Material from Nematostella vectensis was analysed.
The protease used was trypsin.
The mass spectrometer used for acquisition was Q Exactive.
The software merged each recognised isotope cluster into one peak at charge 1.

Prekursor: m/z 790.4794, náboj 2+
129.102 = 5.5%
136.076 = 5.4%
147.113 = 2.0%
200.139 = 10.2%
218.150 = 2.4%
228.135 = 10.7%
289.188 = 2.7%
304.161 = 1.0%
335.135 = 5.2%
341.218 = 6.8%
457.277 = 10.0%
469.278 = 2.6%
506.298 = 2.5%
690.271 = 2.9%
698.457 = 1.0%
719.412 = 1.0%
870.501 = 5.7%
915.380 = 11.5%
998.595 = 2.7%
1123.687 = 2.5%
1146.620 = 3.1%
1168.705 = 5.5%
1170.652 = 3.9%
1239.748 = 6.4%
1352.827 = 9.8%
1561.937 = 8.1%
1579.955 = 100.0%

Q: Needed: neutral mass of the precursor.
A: 1578.944 Da, i.e. (m/z − 1.00728) × 2.

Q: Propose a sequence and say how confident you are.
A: NILAGLKGDKLPAAAK [0.99]

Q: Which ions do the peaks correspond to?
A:
1579.955 → prec
228.135 → b2
200.139 → a2
457.277 → y5
1352.827 → y14
341.218 → b3
1239.748 → y13
870.501 → y9
1168.705 → y12
129.102 → y1-18
998.595 → y10
289.188 → y3
469.278 → b5
1123.687 → b11
218.150 → y2
147.113 → y1
698.457 → y7

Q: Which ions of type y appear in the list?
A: y1, y2, y3, y5, y7, y9, y10, y12, y13 and y14.

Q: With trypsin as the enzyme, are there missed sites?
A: The missed-cleavage count is 2, with no cut after K7 and K10.

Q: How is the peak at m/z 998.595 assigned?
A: That peak, m/z 998.595, is y10: the last 10 residues (KGDKLPAAAK), charge 1+.